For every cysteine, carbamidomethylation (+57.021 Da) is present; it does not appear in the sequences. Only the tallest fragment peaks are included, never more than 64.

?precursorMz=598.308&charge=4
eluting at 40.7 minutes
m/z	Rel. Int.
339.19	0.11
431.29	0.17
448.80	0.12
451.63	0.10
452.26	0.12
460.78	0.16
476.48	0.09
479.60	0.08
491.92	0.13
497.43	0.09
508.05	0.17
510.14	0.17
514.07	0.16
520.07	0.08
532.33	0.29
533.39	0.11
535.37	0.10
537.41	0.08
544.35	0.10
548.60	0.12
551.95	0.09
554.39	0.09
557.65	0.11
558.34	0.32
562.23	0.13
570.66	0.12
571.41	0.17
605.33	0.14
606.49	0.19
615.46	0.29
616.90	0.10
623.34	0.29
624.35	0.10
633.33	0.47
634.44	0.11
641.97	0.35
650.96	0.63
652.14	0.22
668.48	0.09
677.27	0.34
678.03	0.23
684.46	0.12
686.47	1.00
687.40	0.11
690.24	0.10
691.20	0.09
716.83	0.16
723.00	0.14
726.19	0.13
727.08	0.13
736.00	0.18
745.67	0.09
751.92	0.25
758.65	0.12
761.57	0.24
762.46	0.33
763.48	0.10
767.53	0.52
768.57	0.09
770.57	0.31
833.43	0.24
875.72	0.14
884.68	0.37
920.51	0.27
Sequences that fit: {"HSDVALPHTEAAAAVSAETTAGKR": 0.99}
Modified residues: none; Elemental formula: C100H164N32O36; Monoisotopic mass: 2389.1986 Da; Cleavages seen: 11 of 23; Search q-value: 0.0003; Measured neutral mass: 2389.203 Da; Residues whose order the peaks leave open: H1-L6, P7-H8, T9-A11, A21-R24
Assigned peaks: 431.29 -> y4; 532.33 -> y5 +T; 633.33 -> y6 +T; 762.46 -> y7 +E; 833.43 -> y8 +A; 920.51 -> y9 +S; 616.90 -> y13 2+; 767.53 -> y16 2+ +TEA; 884.68 -> y18 2+ +PH; 623.34 -> b6; 650.96 -> b13 2+; 686.47 -> b14 2+ +A; 736.00 -> b15 2+ +V; 605.33 -> b6-H2O; 641.97 -> b13-H2O 2+; 770.57 -> b16-H2O 2+; 615.46 -> b12 2+ or y6-H2O; 533.39 -> y5 iso1; 624.35 -> b6 iso1; 634.44 -> y6 iso1; 763.48 -> y7 iso1

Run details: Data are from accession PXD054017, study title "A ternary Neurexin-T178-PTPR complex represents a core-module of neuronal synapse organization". The study's record names Mus musculus and Rattus norvegicus. Recorded for this sample: material: brain membrane fraction; treatment: affinity purification with anti-NXPH1; method: Orbitrap Elite, CID top10. Cleaved with trypsin. Acquired with CID fragmentation. The fragment scans are low resolution (about ±0.5 m/z).